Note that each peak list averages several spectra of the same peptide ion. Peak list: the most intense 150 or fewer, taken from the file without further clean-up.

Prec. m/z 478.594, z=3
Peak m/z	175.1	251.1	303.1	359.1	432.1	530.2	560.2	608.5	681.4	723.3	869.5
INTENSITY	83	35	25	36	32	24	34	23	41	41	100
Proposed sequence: SATSSMTSVPKPLK
Confidence: uncertain, 60%
Fragment annotation:
530.2: b11-H2O²⁺
681.4: y6
869.5: y8

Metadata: Sample organism: Zea mays. For these spectra the fragmentation method was HCD. Low-resolution MS/MS; allow 0.5 m/z on fragment masses.